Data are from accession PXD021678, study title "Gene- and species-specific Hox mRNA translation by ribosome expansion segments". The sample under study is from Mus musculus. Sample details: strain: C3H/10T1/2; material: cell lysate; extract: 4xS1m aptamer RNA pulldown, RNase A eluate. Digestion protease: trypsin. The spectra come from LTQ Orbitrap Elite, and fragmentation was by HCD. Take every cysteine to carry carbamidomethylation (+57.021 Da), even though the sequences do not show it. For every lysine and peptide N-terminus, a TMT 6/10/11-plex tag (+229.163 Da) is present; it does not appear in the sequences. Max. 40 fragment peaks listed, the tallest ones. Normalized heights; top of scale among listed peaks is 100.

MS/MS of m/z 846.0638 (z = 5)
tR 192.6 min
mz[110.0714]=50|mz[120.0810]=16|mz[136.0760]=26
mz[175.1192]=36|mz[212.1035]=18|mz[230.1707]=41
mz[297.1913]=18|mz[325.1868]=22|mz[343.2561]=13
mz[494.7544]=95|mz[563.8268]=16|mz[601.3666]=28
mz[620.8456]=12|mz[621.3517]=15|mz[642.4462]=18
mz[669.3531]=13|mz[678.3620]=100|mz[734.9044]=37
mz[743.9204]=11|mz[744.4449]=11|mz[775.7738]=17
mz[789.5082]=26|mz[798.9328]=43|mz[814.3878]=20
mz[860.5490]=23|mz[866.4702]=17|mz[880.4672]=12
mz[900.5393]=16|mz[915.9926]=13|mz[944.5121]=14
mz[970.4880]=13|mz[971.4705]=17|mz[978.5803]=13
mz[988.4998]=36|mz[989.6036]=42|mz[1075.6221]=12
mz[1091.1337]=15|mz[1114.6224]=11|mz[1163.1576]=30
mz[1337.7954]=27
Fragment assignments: 678.36 [b10^2]; 494.75 [y8^2]; 110.07 [imm. H]; 798.93 [b12^2]; 989.60 [b7]; 230.17 [whole tag]; 734.90 [b11^2]; 175.12 [y1]; 988.50 [y8]; 1163.16 [y20^2]; 789.51 [b5]; 136.08 [imm. Y]; 860.55 [b6]; 325.19 [internal PGGL]; 642.45 [b4]; 212.10 [internal PGG]; 775.77 [y20^3]; 866.47 [y13^2]; 971.47 [y8-NH3]; 563.83 [b8^2]; 120.08 [imm. F]; 621.35 [b9^2 M+1]; 944.51 [y15^2]; 915.99 [b14^2]; 343.26 [b1]; 970.49 [y8-H2O]; 669.35 [b10-H2O^2]; 880.47 [b13^2]; 620.85 [b9^2]; 1114.62 [y19^2]
Top candidate: IVSLFAEHNDLQYAAPGGLIGVGTKIDPTLCRADR, probability 99%
Molecular formula: C182[13C]8H307N49[15N]2O55S
Theoretical neutral mass: 4225.2723 Da
Precursor mass error: +2.4 ppm
Measured neutral mass: 4225.283 Da
Order not shown by the fragments: V2-L4, G17-I20, G21-V22, G23-D27, P28-D34